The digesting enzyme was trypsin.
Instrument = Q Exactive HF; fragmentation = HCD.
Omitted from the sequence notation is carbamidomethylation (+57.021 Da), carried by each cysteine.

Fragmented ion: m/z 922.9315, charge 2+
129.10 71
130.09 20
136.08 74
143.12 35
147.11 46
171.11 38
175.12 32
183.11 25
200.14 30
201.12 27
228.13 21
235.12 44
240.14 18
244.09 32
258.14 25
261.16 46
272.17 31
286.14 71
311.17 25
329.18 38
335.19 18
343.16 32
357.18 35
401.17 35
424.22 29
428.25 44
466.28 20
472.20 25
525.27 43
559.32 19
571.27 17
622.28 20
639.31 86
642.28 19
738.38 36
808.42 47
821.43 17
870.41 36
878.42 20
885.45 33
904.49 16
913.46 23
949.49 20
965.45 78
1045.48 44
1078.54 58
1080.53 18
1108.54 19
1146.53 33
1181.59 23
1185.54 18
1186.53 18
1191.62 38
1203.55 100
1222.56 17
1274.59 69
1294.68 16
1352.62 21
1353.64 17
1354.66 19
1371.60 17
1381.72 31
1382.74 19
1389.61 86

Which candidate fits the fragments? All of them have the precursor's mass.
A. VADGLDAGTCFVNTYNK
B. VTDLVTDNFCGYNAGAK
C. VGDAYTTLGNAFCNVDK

VADGLDAGTCFVNTYNK, listed as A.

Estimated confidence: confident
What each peak is: 129.10 y1-H2O; 130.09 y1-NH3; 136.08 immonium Y; 143.12 a2; 147.11 y1; 171.11 b2; 244.09 int ADG; 258.14 a3; 261.16 y2; 286.14 b3; 343.16 b4; 357.18 int ADGL; 401.17 int DGLD; 424.22 y3; 525.27 y4; 571.27 b6; 622.28 y5-NH3; 639.31 y5; 738.38 y6; 885.45 y7; 1045.48 y8; 1146.53 y9; 1185.54 y10-H2O; 1203.55 y10; 1274.59 y11; 1371.60 y12-H2O; 1389.61 y12